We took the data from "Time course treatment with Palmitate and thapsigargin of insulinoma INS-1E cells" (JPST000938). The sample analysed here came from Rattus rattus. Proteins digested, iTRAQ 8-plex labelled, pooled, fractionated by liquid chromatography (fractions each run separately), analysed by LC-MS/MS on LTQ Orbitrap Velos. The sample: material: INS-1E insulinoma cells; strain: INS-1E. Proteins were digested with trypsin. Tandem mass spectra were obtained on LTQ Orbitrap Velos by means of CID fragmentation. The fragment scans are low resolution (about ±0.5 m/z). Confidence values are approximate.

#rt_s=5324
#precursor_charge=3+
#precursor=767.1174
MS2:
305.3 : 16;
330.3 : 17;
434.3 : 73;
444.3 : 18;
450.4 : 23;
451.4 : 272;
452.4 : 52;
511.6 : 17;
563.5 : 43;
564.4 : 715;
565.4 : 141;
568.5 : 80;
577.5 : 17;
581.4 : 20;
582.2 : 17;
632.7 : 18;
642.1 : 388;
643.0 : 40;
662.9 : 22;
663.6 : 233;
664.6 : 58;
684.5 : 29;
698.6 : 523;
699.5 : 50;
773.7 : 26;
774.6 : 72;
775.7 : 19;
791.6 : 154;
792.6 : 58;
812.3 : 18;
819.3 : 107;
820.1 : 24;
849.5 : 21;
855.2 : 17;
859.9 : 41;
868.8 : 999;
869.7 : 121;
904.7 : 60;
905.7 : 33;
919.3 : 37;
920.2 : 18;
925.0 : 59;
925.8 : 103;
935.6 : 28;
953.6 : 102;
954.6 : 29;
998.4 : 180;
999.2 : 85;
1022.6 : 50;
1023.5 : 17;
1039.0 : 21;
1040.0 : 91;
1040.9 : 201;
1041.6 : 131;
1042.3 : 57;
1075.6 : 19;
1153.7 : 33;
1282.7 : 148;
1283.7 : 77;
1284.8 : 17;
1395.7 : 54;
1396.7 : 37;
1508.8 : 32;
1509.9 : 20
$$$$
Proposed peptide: [iTRAQ8plex]-EFGDSLSLEILQVIK[iTRAQ8plex] (high, 99%)
Mods: an iTRAQ 8-plex tag on the N-terminus and an iTRAQ 8-plex tag on K15; Elemental formula: C91[13C]14H175N23[15N]2O31; Calculated monoisotopic mass: 2298.3296 Da; Explained intensity: 73%; Bond coverage: 10 of 14; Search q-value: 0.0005; Measured neutral mass: 2298.330 Da
Annotation:
868.8  b13++
564.4  y2
698.6  b10++
642.1  b9++
451.4  y1
663.6  y3
791.6  y4
1282.7  b9
565.4  y2 13C
819.3  b12++
953.6  b6
568.5  b8-H2O++
1283.7  b9 13C
434.3  b1
904.7  y5
664.6  y3 13C
792.6  y4 13C
1395.7  b10
452.4  y1 13C
1022.6  b7-H2O
1396.7  b10 13C
905.7  y5 13C
1153.7  b8
1508.8  b11
954.6  b6 13C
935.6  b6-H2O
1509.9  b11 13C
581.4  b2
1023.5  b7-H2O 13C